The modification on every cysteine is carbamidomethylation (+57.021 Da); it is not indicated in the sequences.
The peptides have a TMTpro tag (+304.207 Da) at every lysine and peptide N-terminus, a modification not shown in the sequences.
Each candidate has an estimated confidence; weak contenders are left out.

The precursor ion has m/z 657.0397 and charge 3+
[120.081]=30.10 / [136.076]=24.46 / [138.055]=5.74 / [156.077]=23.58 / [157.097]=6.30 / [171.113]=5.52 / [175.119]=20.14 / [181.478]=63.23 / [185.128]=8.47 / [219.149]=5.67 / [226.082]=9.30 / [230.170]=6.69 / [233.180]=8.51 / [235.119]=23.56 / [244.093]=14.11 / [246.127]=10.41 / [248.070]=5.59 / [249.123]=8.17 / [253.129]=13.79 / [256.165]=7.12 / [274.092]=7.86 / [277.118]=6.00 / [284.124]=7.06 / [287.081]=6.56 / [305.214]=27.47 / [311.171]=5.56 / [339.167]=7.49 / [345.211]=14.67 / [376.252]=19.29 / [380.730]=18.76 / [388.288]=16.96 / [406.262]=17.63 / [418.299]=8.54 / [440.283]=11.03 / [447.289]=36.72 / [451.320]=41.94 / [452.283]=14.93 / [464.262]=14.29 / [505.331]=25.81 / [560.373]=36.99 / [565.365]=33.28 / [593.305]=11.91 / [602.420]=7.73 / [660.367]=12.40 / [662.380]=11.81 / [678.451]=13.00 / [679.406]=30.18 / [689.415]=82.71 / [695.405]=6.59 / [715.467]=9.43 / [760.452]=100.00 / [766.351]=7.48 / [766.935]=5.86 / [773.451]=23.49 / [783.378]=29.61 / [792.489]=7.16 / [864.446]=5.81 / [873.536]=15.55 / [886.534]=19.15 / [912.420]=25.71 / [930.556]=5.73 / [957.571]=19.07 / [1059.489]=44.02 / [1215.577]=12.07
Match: AALEALGSCLNNK
Probability: 0.99
Close rivals: none found
Mods: only the fixed ones | Precursor mass error: +0.7 ppm | Intensity explained: 38% | Cleavages seen: 11 of 12 | Precursor neutral mass: 1968.097 Da | Residues whose order the peaks leave open: S8-C9
Peak annotations: 451.320: y1, 565.365: y2, 679.406: y3, 792.489: y4, 376.252: b1, 447.289: b2, 560.373: b3, 689.415: b4, 760.452: b5, 873.536: b6, 930.556: b7, 662.380: y3-NH3, 305.214: cleaved tag

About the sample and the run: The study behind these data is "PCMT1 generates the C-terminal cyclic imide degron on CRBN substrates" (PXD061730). Organisms in this study: Homo sapiens and Mus musculus. The proteins had been digested by trypsin. Spectra from Orbitrap Eclipse, fragmentation method HCD.